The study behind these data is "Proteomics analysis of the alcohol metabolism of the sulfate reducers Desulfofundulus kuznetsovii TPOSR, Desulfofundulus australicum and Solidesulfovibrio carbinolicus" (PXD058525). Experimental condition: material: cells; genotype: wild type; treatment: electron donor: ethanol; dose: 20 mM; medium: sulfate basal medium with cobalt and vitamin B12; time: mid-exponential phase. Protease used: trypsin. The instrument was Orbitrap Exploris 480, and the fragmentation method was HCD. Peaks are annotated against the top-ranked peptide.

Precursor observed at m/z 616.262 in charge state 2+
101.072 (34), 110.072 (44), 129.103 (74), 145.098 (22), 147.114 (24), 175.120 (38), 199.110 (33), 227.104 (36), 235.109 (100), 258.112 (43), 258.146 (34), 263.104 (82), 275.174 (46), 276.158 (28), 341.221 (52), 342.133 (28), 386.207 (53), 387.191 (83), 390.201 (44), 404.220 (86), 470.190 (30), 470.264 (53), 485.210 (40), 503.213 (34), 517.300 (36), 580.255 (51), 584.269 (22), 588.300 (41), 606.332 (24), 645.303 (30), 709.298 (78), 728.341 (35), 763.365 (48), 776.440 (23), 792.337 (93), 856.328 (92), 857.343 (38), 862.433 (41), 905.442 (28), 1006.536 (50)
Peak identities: y1 +R = 175.120 | y5 = 580.255 | y6 +E = 709.298 | y7 +M(+15.99) = 856.328 | y8^2 +I = 485.210 | b2 +DF = 263.104 | y6-64 = 645.303 | y7-64 = 792.337 | a2 = 235.109
Interpretation: DFIM(+15.99)ENM(+15.99)SGR (0.99)
Modifications: oxidation on M4 and oxidation on M7 | Matched intensity: 32% | Backbone bonds with an ion: 5 of 9 | Protein match: Ketol-acid reductoisomerase (NADP(+)) (ilvC, A0A4P6I1G9)